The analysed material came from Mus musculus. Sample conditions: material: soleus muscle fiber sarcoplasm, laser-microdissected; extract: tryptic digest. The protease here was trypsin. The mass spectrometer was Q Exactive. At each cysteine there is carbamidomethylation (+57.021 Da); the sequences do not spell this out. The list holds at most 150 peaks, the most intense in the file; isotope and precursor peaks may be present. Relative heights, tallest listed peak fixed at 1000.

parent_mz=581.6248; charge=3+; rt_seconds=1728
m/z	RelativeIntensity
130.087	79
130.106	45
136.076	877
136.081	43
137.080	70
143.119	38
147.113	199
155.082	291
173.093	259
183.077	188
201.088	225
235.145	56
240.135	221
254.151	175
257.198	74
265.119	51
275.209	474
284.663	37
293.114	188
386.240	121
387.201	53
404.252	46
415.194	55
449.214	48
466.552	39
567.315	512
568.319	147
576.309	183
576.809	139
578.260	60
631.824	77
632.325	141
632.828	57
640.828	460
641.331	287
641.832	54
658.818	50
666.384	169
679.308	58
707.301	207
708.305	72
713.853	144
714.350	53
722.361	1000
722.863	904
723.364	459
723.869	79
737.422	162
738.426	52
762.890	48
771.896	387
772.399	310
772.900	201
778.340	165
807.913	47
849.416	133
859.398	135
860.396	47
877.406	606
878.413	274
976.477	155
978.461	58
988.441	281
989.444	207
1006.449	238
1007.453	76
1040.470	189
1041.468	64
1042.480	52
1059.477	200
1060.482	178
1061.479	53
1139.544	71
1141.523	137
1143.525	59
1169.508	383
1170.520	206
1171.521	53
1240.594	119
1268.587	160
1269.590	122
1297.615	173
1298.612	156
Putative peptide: EAVYEREEAVYEKK
Reliability: almost certain
Other contenders: none
Modifications: none
Error: +0.2 ppm
Explained intensity: 74%
Cleavages seen: 11 of 13
Protein: Titin (Ttn, A2ASS6)
Protein positions: 9941-9954
Precursor neutral mass: 1741.853 Da
Ions assigned: 147.113 -> y1; 275.209 -> y2; 404.252 -> y3; 567.315 -> y4; 666.384 -> y5; 737.422 -> y6; 576.309 -> y9²⁺; 640.828 -> y10²⁺; 722.361 -> y11²⁺; 771.896 -> y12²⁺; 201.088 -> b2; 877.406 -> b7; 1006.449 -> b8; 130.087 -> y1-NH3; 257.198 -> y2-H2O; 386.240 -> y3-H2O; 631.824 -> y10-H2O²⁺; 713.853 -> y11-NH3²⁺; 762.890 -> y12-H2O²⁺; 183.077 -> b2-H2O; 859.398 -> b7-H2O; 988.441 -> b8-H2O; 1059.477 -> b9-H2O; 173.093 -> a2; 849.416 -> a7; 978.461 -> a8; 265.119 -> int. YE-CO; 293.114 -> int. YE; 415.194 -> int. ERE; 449.214 -> int. YER; 578.260 -> int. YERE; 136.076 -> Imm-Y; 137.080 -> Imm-Y isotope; 568.319 -> y4 isotope; 576.809 -> y9²⁺ isotope; 641.331 -> y10²⁺ isotope; 641.832 -> y10²⁺ 2nd isotope; 714.350 -> y11-NH3²⁺ isotope; 722.863 -> y11²⁺ isotope; 723.364 -> y11²⁺ 2nd isotope; 723.869 -> y11²⁺ 3rd isotope; 738.426 -> y6 isotope; 772.399 -> y12²⁺ isotope; 772.900 -> y12²⁺ 2nd isotope; 860.396 -> b7-H2O isotope; 878.413 -> b7 isotope; 989.444 -> b8-H2O isotope; 1007.453 -> b8 isotope; 1060.482 -> b9-H2O isotope; 1061.479 -> b9-H2O 2nd isotope